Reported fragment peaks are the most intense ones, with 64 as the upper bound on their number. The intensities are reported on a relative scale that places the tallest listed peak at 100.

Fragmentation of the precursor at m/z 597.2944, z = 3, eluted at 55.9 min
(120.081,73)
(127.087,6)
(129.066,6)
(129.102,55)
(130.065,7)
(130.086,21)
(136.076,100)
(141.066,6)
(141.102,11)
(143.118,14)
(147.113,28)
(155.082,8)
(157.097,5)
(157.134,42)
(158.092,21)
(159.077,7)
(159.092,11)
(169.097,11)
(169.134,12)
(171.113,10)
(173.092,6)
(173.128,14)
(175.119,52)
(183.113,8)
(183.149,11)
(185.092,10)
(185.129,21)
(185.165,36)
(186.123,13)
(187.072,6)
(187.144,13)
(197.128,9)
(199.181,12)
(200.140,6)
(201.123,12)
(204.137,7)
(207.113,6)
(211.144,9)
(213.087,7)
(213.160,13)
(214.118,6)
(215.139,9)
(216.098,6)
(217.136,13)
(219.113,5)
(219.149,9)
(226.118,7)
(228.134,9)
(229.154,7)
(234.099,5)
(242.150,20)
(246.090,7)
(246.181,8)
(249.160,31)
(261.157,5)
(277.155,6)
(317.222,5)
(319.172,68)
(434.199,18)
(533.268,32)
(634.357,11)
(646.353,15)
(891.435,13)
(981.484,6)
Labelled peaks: 175.119 [y1], 319.172 [y3], 434.199 [y4], 533.268 [y5], 646.353 [y6], 891.435 [y9], 277.155 [b2], 158.092 [y1-NH3], 249.160 [a2], 228.134 [int(IGG)], 246.090 [int(GGM)], 136.076 [Y immonium]
Best hit: YIGGHGNSIGGMIVDSGR
Reliability: 90%
Alternative assignments: none in contention
Modifications: none | Monoisotopic mass: 1788.8577 Da | Matched intensity: 35% | Backbone bonds with an ion: 7 of 17 | Precursor neutral mass: 1788.861 Da | Order taken from the database: Y1-I2, G3-I9, G10-M12, S16-G17

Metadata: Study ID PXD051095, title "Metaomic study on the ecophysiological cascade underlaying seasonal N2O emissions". Long-term metaproteomics, resolved with metagenomes, was combined with ex situ kinetic tests to study the ecophysiology of a nitrous oxide (N2O)-emitting wastewater treatment plant community across seasons. The aim was to find the environmental and operational triggers of nitrification imbalance that lead to N2O emissions. Runs are activated sludge biomass samples collected over time. Experimental condition: organism: wastewater treatment plant microbial community; extract: total protein, tryptic peptides. The peptides come from proteins digested with trypsin. Instrument: Q Exactive Plus; fragmentation: HCD.